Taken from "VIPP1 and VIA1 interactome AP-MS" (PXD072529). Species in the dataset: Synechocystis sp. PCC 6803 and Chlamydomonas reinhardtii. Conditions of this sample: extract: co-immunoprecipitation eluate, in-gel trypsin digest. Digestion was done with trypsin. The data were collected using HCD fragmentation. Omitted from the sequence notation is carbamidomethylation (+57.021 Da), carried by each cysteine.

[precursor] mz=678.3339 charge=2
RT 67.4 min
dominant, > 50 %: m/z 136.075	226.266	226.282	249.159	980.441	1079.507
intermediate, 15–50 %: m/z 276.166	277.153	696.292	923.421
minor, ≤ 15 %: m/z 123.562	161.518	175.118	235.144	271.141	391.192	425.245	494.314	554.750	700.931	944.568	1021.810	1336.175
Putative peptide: LYVGNLSW[Dioxidation]DTR
Conf.: high, 90%
Chemical formula: C60H90N16O20; Calculated monoisotopic mass: 1354.6517 Da; Bond coverage: 7 of 10; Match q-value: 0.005; Source protein: RRM domain-containing protein (CHLRE_09g392350v5, A0A2K3DDE6); Taxon: Chlamydomonas reinhardtii; Measured neutral mass: 1354.653 Da
Assigned peaks:
ion	m/z
y1	175.118
y2	276.166
y3	391.192
y5	696.292
y7	923.421
y8	980.441
y9	1079.507
b2	277.153
a2	249.159
VGN internal	271.141
imm. Y	136.075